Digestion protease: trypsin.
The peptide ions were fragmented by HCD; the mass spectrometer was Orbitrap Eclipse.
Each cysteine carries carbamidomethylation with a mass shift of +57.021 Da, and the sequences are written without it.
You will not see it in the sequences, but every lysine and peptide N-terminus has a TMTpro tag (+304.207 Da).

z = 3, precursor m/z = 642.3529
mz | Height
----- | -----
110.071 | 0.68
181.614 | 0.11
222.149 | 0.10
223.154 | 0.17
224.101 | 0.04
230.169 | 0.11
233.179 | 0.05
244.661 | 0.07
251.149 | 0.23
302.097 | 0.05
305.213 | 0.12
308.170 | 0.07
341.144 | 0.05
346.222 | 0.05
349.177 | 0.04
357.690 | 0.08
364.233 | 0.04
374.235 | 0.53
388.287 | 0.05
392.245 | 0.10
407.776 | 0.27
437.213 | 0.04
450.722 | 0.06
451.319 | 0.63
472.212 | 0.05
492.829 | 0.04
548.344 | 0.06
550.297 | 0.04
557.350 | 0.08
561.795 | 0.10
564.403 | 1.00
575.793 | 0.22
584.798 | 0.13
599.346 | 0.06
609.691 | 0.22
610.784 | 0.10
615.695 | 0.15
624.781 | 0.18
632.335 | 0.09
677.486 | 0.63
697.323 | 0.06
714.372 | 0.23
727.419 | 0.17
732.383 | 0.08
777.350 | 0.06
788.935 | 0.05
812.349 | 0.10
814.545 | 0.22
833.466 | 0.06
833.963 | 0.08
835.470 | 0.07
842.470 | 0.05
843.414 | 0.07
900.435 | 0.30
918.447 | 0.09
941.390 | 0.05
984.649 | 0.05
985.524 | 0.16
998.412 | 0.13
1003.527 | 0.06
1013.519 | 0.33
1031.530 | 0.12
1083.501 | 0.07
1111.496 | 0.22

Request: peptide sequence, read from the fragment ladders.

A neutral mass of 1924.037 Da follows from the precursor at m/z 642.3529 with charge 3+.

Reading the y ions from the C-terminus, with water plus a proton (19.018) as the start:
y1 451.319: +432.301 = K(+304.21)
y2 564.403: +113.084 = L/I
y3 677.486: +113.083 = L/I
y4 814.545: +137.059 = H
y6 984.649: +170.104 = a gap that fits A + V, or G + L/I (order open)
The whole peptide (MH+) lies 940.40 above the last y ion, matching an unresolved gap

Series: b; read from: N-terminus; start: a proton (1.007):
b1 472.212: +471.205 = S(+79.97) with the terminal +304.21
b3 697.323: +225.111 = a gap that fits P + Q (order open)
b4 812.349: +115.026 = D
b5 941.390: +129.041 = E
b6 998.412: +57.022 = G
b7 1111.496: +113.084 = L/I

Together the steps give S(ph)(225.111 Da)DEGLHLLK, with each open stretch written as its mass. L stands for leucine or isoleucine, which have the same mass.

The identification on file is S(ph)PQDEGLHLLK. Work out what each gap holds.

225.111: PQ, 225.111 by calculation
Total: 1924.032 Da calculated, 1924.037 Da from the precursor.

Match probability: 0.99
Peak identities: 110.071 imm. H, 223.154 internal-LH-CO, 251.149 internal-LH, 302.097 internal-DEG, 305.213 cleaved tag, 308.170 internal-GLH, 341.144 internal-PQD, 364.233 internal-LHL, 407.776 y4++, 437.213 internal-EGLH, 451.319 y1, 472.212 b1, 492.829 y6++, 548.344 y7-H2O++, 557.350 y7++, 564.403 y2, 575.793 b8-H3PO4++, 599.346 b3-H3PO4, 609.691 precursor-H3PO4+++, 624.781 b8++, 632.335 b9-H3PO4++, 677.486 y3, 697.323 b3, 714.372 b4-H3PO4, 727.419 y10++, 812.349 b4, 814.545 y4, 843.414 b5-H3PO4, 900.435 b6-H3PO4, 941.390 b5, 984.649 y6, 998.412 b6, 1013.519 b7-H3PO4, 1083.501 a7, 1111.496 b7